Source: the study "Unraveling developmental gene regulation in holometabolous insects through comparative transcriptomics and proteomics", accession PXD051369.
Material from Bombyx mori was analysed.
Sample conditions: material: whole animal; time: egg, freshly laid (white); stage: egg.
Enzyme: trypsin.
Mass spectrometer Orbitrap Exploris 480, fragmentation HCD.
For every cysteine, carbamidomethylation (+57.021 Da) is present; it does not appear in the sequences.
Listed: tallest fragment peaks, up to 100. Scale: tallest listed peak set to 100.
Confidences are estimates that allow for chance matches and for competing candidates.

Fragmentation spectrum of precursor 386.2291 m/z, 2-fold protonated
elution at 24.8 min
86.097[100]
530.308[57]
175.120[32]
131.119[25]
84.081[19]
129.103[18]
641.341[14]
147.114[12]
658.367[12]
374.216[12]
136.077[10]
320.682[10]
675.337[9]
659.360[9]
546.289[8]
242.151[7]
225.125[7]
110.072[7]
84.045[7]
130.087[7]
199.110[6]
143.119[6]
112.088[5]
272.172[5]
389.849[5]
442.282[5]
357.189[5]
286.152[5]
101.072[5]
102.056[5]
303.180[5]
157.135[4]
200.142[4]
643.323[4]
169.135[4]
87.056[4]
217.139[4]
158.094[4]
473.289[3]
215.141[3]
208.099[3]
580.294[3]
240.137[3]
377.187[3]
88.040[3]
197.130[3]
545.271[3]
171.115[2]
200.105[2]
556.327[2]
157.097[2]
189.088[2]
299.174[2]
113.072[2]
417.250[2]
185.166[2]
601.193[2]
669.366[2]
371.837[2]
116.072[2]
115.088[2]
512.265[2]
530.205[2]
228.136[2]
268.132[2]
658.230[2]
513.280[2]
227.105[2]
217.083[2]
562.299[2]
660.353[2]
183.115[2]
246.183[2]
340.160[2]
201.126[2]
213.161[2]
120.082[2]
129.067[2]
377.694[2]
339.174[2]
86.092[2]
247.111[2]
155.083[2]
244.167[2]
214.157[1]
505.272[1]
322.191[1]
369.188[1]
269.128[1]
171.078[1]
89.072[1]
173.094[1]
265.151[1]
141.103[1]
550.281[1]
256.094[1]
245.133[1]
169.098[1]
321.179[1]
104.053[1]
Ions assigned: y1 = 175.120, y2 = 303.180, y3 = 374.216, y4 = 473.289, y5 = 530.308, y6 = 658.367, b2 = 242.151, b3 = 299.174, y1-NH3 = 158.094, y2-NH3 = 286.152, y3-NH3 = 357.189, y5-NH3 = 513.280, y6-NH3 = 641.341, y6-NH3++ = 321.179, b2-NH3 = 225.125, a2 = 214.157, GV-CO internal = 129.103, VA-CO internal = 143.119, GV internal = 157.097, VA internal = 171.115, AQ internal = 200.105, GVA internal = 228.136, Imm-Q-NH3 = 84.045, Imm-L/I = 86.097, Imm-Q = 101.072, Imm-R-NH3 = 112.088
Possible peptides:
1. LQGVAQR, probability 99%
Modifications: none
Formula: C32H58N12O10
Share of listed intensity explained: 54%
Cleavages seen: 6 of 6
Neutral mass: 770.444 Da
Stretches of unproven order: none